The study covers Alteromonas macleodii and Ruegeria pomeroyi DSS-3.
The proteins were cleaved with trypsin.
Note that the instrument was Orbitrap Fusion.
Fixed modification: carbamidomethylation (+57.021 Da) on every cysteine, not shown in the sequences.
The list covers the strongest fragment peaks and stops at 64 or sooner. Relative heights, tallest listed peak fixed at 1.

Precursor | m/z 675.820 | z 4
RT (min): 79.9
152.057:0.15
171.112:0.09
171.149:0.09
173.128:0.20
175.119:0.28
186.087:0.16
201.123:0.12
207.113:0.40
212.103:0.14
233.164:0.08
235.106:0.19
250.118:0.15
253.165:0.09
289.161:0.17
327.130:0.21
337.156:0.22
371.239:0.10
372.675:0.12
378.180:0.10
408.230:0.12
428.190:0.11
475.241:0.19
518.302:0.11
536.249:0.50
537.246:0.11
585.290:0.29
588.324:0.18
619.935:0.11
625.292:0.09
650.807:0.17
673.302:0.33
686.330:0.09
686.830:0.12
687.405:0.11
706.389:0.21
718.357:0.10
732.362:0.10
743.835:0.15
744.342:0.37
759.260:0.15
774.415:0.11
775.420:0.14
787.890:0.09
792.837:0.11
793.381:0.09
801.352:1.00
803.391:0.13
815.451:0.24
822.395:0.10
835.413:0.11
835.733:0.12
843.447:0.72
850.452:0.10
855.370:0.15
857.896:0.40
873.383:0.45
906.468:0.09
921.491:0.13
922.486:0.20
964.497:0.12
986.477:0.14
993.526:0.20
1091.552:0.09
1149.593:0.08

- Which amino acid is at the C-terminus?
  That is lysine (K).

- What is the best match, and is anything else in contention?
  IRFTTSHPNDMADDLIEAHGTCAK 99%

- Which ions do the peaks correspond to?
  801.352 [b14^2], 843.447 [b7], 536.249 [y5], 873.383 [y8], 857.896 [b15^2], 744.342 [y7], 673.302 [y6], 585.290 [b10^2], 815.451 [a7], 337.156 [y6^2], 327.130 [int(PND)], 706.389 [b6], 922.486 [b8-18], 650.807 [b11^2], 855.370 [y8-18], 743.835 [b13^2], 986.477 [y9], 212.103 [int(PN)], 686.830 [b12^2 isotope], 372.675 [y7^2], 201.123 [y2-17], 792.837 [b14-17^2], 428.190 [y8-18^2], 518.302 [b4], 619.935 [y17^3], 378.180 [y3], 686.330 [b12^2], 253.165 [b2-17]

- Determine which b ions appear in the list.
  b4, b6, b7, b10, b11, b12, b13, b14 and b15.